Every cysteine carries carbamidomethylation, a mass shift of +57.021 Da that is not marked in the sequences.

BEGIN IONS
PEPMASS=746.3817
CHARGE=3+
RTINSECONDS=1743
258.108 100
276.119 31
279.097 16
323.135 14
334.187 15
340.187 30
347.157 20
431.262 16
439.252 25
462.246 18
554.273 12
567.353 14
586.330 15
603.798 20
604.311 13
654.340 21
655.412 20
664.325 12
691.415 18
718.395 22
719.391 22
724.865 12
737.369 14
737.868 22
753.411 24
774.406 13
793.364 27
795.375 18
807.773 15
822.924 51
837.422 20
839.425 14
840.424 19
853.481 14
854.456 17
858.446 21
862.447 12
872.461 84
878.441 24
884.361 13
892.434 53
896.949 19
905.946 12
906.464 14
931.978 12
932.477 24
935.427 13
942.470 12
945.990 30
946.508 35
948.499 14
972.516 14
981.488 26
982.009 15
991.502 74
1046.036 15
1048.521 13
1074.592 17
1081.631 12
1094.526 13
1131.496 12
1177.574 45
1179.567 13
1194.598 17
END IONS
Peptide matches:
1) VPHQAMEVVGEKPLEVFAEQ	99%
Modified residues: none; Molecular formula: C100H157N25O31S; Precursor error: +1.5 ppm; Intensity explained: 48%; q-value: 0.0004; Protein match: arsenite-transporting ATPase (MXAN_4294, Q1D4F4); Protein positions: 276-295; Protein's organism: Myxococcus xanthus; Cleavage: one end was not made by the enzyme; Order taken from the database: V1-H3, A5-M6, P13-E15
Fragment annotation: 258.108 y2-H2O, 872.461 b16++, 991.502 b9, 892.434 b8, 822.924 b15++, 1177.574 b11, 276.119 y2, 340.187 int(PLE), 945.990 b17++, 793.364 b7, 439.252 int(PLEV), 932.477 y8, 347.157 y3, 462.246 b4, 334.187 b3, 1046.036 b19++, 972.516 b18-H2O++, 1048.521 b10, 664.325 b6

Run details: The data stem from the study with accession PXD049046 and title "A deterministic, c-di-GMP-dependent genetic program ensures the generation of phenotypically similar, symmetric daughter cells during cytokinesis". Sample organism: Myxococcus xanthus. Sample details: material: cells; treatment: biotin 100 µM and cephalexin 35 µg/ml; time: 4 h; medium: 1% CTT liquid medium; extract: streptavidin enrichment of biotinylated proteins, on-bead tryptic digest. Protein digestion was performed with trypsin. Spectra were recorded on Orbitrap Exploris 480 using HCD fragmentation.